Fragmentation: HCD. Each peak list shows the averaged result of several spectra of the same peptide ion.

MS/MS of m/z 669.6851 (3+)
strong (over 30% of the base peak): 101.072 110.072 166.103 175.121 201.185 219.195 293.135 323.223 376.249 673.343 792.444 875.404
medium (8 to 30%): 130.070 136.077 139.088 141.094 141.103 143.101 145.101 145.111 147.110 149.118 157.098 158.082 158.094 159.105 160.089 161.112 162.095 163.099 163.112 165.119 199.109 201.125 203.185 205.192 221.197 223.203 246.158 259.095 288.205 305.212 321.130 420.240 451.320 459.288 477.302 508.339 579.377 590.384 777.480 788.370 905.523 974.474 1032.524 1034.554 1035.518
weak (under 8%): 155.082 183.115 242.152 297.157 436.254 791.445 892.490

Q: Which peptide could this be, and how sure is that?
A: (+304.21)-ATLSDIQVSN(+0.98)GNQQAR
P(correct): 99%

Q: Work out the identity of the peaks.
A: b5 = 792.444, y1 = 175.121, y8 = 875.404, immonium Q = 101.072, y6 = 673.343, b1 = 376.249, y9 = 974.474, b2 = 477.302, y7 = 788.370, cleaved tag = 305.212, b6 = 905.523, b2-H2O = 459.288, y2 = 246.158, b3 = 590.384, y1-NH3 = 158.094

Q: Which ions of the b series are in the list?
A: b1, b2, b3, b5 and b6.

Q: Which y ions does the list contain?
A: y1, y2, y6, y7, y8 and y9.

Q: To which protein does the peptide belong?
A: N-acetylmuramoyl-L-alanine amidase AmiB (amiB, P26365), residues 23 to 38.